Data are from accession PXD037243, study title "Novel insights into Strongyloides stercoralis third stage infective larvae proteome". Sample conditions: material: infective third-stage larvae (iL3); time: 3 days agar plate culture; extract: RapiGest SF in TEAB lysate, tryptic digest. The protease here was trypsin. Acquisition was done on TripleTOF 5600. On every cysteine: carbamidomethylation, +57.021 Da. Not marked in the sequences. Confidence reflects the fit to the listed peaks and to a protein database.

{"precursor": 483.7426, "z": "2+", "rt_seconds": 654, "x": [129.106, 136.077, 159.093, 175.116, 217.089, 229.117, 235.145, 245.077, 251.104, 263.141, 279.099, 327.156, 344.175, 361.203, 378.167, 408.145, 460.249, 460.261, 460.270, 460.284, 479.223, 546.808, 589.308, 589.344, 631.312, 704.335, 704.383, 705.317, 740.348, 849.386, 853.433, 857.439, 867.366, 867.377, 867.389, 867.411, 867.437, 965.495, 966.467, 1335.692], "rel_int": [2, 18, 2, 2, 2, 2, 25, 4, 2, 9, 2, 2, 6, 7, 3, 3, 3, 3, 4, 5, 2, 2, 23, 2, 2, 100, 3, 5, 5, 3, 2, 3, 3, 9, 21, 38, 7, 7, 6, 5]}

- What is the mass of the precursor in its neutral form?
  965.471 Da, the result of (m/z minus 1.00728) times 2.

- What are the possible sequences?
  VYDEVWR 0.99

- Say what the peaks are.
  immonium Y (136.077), immonium W (159.093), y1 (175.116), int(EV) (229.117), a2 (235.145), int(DE) (245.077), int(YD-CO) (251.104), b2 (263.141), int(YD) (279.099), y2-NH3 (344.175), y2 (361.203), b3 (378.167), y3 (460.270), y4 (589.308), y5 (704.335), y6-H2O (849.386), y6 (867.389), precursor (966.467)

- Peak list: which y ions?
  y1, y2, y3, y4, y5 and y6.